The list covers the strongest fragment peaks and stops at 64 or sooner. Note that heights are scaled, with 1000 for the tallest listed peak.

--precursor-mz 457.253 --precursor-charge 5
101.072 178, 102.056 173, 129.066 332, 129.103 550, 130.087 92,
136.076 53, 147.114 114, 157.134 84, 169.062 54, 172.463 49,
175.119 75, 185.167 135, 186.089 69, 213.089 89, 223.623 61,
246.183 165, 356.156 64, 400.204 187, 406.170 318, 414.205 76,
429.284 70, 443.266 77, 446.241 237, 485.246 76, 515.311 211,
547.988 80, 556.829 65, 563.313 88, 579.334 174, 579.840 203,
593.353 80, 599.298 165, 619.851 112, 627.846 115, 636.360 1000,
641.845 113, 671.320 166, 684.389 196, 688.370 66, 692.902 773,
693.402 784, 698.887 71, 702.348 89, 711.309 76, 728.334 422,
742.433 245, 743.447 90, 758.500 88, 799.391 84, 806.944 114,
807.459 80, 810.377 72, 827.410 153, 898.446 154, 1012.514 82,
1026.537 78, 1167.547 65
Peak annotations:
101.072 a2
102.056 Imm-E
129.066 b2
129.103 y1-18
130.087 y1-17
147.114 y1
186.089 b3
246.183 y2
485.246 internal ERAQ
515.311 y9(2+)
579.334 y10(2+)
579.840 y10(2+) iso1
627.846 y11-17(2+)
636.360 y11(2+)
684.389 y12-17(2+)
692.902 y12(2+)
693.402 y12(2+) iso1
742.433 y13(2+)
806.944 y14(2+)
898.446 b9
Sequence: AGGERAQEVLNQAREEAVKVK, probability 99%
Modifications: none | Intensity explained: 59% | Bonds covered: 10 of 20 | Source protein: ATP synthase subunit b (atpF, A0A8S0X330) | Residues: 84-104 | Protein's organism: Acididesulfobacillus acetoxydans | Order not fixed by the main ion series: A1-G2, E4-Q7, A13-K19

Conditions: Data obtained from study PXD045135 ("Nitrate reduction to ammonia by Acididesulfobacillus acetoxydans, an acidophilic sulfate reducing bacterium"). The sample was sourced from Acididesulfobacillus acetoxydans. Sample conditions: strain: DSM 29876; material: cells; medium: anoxic basal medium with glycerol and yeast extract; time: mid-exponential phase; treatment: sulfate as electron acceptor (20 mM sulfate). Proteolysis: trypsin. Instrument = Orbitrap Exploris 480; fragmentation = HCD.